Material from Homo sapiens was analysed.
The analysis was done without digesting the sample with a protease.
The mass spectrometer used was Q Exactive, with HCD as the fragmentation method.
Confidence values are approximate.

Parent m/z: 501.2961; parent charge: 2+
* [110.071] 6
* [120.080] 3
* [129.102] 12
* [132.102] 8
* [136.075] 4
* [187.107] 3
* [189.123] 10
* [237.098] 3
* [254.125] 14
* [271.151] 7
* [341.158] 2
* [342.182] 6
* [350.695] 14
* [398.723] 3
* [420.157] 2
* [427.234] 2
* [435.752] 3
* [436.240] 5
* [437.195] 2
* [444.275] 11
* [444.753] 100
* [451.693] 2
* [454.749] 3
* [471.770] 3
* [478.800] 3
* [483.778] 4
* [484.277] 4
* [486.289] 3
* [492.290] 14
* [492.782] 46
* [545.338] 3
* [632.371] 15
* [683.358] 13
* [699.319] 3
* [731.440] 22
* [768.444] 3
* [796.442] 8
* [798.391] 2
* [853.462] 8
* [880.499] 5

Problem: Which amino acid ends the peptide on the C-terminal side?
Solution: L/I, that is, leucine or isoleucine.

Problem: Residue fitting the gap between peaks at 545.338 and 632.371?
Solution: That is a gap of 87.033, so it matches serine (S) (residue mass 87.032).

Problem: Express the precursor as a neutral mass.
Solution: The neutral mass is 1000.578 Da, from (m/z − 1.00728) × 2.

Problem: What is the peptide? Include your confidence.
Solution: NRVSSRLGL
Probability correct: 99%

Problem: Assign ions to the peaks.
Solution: [(132.102, "y1"), (189.123, "y2"), (545.338, "y5"), (632.371, "y6"), (731.440, "y7"), (444.275, "y8²⁺"), (271.151, "b2"), (350.695, "b6²⁺"), (435.752, "b8²⁺"), (254.125, "b2-NH3"), (683.358, "b6-NH3"), (342.182, "b6-NH3²⁺"), (796.442, "b7-NH3"), (398.723, "b7-NH3²⁺"), (853.462, "b8-NH3"), (427.234, "b8-NH3²⁺"), (492.290, "precursor-H2O²⁺"), (492.782, "precursor-NH3²⁺"), (187.107, "internal VS")]

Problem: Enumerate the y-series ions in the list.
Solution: y1, y2, y5, y6, y7 and y8.

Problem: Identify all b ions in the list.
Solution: b2, b6 and b8.